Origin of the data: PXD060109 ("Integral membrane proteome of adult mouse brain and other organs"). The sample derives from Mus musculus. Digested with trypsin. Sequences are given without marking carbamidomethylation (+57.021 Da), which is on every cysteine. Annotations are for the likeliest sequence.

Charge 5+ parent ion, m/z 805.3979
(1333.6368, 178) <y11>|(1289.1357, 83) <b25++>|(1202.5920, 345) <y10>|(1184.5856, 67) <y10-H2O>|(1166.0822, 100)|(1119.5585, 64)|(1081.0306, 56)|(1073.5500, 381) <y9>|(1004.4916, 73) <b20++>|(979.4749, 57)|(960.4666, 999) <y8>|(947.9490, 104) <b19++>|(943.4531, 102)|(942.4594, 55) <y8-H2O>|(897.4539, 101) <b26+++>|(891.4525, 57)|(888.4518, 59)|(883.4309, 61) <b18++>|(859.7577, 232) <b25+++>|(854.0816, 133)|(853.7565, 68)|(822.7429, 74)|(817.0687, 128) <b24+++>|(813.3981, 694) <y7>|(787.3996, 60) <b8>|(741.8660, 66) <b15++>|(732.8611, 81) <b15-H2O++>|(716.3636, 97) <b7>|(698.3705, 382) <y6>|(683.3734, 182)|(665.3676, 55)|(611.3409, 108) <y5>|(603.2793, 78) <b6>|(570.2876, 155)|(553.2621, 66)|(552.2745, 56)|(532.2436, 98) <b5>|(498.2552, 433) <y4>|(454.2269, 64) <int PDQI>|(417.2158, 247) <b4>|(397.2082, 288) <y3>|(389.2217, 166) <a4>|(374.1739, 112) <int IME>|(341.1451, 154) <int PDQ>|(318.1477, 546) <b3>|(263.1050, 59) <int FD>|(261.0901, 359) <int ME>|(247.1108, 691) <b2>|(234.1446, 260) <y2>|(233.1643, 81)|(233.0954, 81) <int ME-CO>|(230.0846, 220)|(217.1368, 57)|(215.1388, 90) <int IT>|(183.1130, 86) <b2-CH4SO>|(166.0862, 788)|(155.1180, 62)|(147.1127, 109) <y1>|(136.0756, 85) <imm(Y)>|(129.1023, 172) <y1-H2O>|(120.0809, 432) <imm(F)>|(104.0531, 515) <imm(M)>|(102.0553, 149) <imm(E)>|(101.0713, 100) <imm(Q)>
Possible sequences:
- VM(ox)AVDALASSHPLSSPADEIKTPDQIMELFDSITYSK: 0.99
Mods: oxidation on M2; Mass error: -0.2 ppm; Matched intensity: 80%; Bonds covered: 24 of 36; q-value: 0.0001; Organism: Mus musculus; Residues the ladder does not order: V1-M2, S9-S15, P16-D18, K21-D24